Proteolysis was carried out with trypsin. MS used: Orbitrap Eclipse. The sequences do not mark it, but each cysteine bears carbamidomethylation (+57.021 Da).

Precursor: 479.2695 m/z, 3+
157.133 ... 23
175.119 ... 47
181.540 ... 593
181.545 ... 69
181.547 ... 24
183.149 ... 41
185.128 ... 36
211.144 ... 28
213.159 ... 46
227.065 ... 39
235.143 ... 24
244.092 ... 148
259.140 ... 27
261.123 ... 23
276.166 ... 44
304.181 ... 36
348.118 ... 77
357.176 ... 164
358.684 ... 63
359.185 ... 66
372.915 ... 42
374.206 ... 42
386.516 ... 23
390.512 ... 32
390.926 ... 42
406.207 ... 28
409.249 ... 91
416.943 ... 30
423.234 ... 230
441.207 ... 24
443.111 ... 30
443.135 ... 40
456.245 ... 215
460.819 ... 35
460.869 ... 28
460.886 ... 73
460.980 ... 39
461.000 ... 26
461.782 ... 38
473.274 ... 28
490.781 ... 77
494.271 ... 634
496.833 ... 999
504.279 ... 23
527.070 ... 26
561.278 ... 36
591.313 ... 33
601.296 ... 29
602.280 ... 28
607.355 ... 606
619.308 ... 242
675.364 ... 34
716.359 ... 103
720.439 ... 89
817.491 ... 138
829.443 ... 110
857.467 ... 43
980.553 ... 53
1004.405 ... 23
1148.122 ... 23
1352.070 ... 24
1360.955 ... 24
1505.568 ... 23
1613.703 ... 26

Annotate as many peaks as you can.
175.12: y1 +R, 276.17: y2 +T, 423.23: y3 +F, 494.27: y4 +A, 607.36: y5 +L, 304.18: y5++, 720.44: y6 +L, 817.49: y7 +P, 409.25: y7++, 980.55: y8 +Y, 490.78: y8++, 244.09: b2 +DQ, 357.18: b3 +L, 456.25: b4 +V, 619.31: b5 +Y, 716.36: b6 +P, 829.44: b7 +L, 259.14: y2-NH3, 406.21: y3-NH3, 227.07: b2-NH3, 601.30: b5-H2O, 602.28: b5-NH3, 591.31: a5, 157.13: internal LA-CO, 183.15: internal PL-CO, 185.13: internal LA, 211.14: internal PL, 213.16: internal LV, 261.12: internal YP, 374.21: internal YPL, 473.27: internal LVYP, 504.28: internal QLVY

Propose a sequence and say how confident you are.
DQLVYPLLAFTR
P(correct): 99%

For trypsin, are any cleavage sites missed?
Zero missed sites.

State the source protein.
F-box only protein 7 (FBXO7, Q9Y3I1), residues 310 to 321.

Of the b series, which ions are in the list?
b2, b3, b4, b5, b6 and b7.